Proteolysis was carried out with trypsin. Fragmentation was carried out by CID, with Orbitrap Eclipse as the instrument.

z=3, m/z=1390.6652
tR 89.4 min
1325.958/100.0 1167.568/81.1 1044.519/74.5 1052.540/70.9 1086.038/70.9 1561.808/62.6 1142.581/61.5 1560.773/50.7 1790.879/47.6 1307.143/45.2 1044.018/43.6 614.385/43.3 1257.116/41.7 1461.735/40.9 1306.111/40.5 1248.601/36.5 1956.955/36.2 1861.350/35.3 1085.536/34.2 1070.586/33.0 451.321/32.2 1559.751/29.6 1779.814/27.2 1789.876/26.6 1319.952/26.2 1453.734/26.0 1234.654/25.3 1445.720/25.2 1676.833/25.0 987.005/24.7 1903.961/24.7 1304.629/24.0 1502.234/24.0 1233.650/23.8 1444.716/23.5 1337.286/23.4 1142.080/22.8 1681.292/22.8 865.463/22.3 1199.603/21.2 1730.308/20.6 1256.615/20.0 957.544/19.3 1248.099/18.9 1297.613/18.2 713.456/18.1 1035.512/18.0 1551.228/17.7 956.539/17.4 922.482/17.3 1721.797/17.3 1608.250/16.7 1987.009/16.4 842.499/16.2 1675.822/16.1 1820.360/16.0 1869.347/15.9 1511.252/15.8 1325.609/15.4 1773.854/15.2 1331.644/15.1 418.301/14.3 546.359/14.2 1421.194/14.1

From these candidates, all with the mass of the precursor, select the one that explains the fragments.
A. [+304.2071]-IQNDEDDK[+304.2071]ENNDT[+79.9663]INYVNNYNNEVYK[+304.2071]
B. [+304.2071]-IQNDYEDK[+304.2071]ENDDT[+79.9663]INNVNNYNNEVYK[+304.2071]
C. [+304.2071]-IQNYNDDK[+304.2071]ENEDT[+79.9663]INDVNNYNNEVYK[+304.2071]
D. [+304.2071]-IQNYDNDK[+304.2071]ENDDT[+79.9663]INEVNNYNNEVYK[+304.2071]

It's C: [+304.2071]-IQNYNDDK[+304.2071]ENEDT[+79.9663]INDVNNYNNEVYK[+304.2071]. The b and y ions that match come to 11 for A, 13 for B, 18 for C and 15 for D.

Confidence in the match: very high, 99%
Marked peaks: 451.321 y1, 614.385 y2, 713.456 y3, 842.499 y4, 956.539 y5, 1070.586 y6, 1233.650 y7, 1461.735 y9, 1675.822 y11, 1789.876 y12, 1502.234 y19++, 1559.751 y20++, 418.301 b1, 546.359 b2, 1052.540 b6, 1167.568 b7, 1044.018 b12++, 1248.099 b15++, 1444.716 y9-NH3, 1551.228 y20-NH3++, 1608.250 y21-H2O++, 1035.512 b6-NH3, 1085.536 b13-H3PO4++, 1142.080 b14-H3PO4++, 1256.615 b16-H3PO4++, 957.544 y5 13C, 1044.519 b12++ 13C, 1086.038 b13-H3PO4++ 13C, 1234.654 y7 13C, 1248.601 b15++ 13C, 1257.116 b16-H3PO4++ 13C, 1445.720 y9-NH3 13C, 1676.833 y11 13C, 1790.879 y12 13C